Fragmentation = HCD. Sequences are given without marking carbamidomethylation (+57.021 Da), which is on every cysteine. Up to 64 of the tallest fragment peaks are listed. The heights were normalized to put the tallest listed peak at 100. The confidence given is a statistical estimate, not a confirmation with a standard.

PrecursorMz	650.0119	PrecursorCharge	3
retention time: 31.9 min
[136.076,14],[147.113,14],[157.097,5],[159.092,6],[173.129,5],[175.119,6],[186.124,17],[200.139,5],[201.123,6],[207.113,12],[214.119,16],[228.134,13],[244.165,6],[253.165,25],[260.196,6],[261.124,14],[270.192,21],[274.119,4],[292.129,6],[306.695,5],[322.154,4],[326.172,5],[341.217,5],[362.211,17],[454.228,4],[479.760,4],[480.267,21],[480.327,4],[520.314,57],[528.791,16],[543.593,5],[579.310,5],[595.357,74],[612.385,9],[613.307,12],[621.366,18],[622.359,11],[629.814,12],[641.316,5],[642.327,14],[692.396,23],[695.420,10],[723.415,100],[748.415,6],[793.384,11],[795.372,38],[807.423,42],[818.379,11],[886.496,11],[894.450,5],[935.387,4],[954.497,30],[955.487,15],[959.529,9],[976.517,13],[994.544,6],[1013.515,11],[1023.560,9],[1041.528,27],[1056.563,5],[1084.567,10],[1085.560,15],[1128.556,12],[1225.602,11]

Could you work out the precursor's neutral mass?
The value is 1947.014 Da, the product of (m/z − 1.00728) and 3.

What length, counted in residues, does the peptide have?
17 amino acid residues.

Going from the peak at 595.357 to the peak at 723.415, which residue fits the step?
They sit 128.058 apart, and that matches glutamine (Q) (residue mass 128.059).

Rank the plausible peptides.
  IRPLDQPSSFDATPYIK [0.99]

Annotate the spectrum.
136.076,Imm-Y
147.113,y(1)
175.119,b(3)-H2O²⁺
253.165,b(2)-NH3
260.196,y(2)
261.124,int PY
270.192,b(2)
326.172,int PLD
362.211,b(6)²⁺
454.228,int PLDQ
480.327,b(4)
520.314,y(4)
595.357,b(5)
613.307,y(11)²⁺
621.366,y(5)
692.396,y(6)
695.420,a(6)
723.415,b(6)
807.423,y(7)
954.497,y(8)
976.517,b(9)-H2O
994.544,b(9)
1041.528,y(9)
1128.556,y(10)
1225.602,y(11)

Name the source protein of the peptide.
Cullin-associated NEDD8-dissociated protein 1 (CAND1, Q86VP6), residues 550 to 566.

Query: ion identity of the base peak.
m/z 723.415, ion b(6), the first 6 residues (IRPLDQ), charge 1+.

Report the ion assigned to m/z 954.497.
The ion observed at m/z 954.497 is y(8). It represents the last 8 residues (FDATPYIK), charge 1+.